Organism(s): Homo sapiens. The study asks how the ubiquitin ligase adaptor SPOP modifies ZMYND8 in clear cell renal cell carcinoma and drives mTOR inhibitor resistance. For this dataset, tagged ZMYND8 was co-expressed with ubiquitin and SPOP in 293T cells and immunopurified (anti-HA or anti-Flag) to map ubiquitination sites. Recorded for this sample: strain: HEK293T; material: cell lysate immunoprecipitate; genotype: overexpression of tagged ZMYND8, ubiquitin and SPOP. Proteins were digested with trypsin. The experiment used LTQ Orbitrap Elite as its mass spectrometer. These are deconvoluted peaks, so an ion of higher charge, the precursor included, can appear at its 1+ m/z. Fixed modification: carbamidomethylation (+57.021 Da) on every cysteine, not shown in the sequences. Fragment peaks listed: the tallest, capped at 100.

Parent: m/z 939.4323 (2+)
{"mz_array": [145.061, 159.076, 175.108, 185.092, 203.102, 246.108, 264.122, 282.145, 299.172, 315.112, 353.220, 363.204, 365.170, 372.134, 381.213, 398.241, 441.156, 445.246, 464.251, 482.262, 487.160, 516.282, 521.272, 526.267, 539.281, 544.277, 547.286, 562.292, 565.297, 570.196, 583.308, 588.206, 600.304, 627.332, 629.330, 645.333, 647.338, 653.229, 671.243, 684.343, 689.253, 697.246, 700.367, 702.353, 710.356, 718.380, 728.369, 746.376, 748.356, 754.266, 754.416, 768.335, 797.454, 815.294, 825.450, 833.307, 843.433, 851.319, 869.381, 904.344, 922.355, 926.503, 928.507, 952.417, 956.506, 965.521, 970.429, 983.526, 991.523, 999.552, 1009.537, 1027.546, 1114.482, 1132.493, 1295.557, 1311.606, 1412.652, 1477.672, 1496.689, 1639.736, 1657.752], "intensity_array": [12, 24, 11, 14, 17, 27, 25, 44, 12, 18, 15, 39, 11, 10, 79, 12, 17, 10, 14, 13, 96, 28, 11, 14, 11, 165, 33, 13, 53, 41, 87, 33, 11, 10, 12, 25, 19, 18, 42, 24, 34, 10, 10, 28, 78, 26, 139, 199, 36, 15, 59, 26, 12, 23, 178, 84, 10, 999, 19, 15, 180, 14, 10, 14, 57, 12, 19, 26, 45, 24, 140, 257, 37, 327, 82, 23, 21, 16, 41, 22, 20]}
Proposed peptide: TTPPSVYPLAPGCGDTTGS
ID confidence: secure, 99%
Formula: C80H124N20O30S
Calculated monoisotopic mass: 1876.8513 Da
Precursor mass error: -0.7 ppm
Bonds covered: 9 of 18
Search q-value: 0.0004
Cleavage: one end was not made by the enzyme
Stretches of unproven order: P3-V6, P8-L9, C13-D15, T17-S19
Labelled peaks:
264.122,y3 +TGS
365.170,y4 +T
697.246,y7 +CGD
754.266,y8 +G
851.319,y9 +P
922.355,y10 +A
1132.493,y12 +PL
1295.557,y13 +Y
203.102,b2 +TT
583.308,b6
746.376,b7 +Y
956.506,b9 +PL
1027.546,b10 +A
145.061,y2-H2O
246.108,y3-H2O
833.307,y9-H2O
904.344,y10-H2O
1114.482,y12-H2O
1657.752,y17-H2O
185.092,b2-H2O
282.145,b3-H2O
565.297,b6-H2O
1009.537,b10-H2O
175.108,a2
718.380,a7
928.507,a9
999.552,a10
159.076,internal TG
315.112,internal PGC
372.134,internal PGCG
381.213,internal PPSV
445.246,internal YPLA
487.160,internal PGCGD
544.277,internal PPSVY
588.206,internal PGCGDT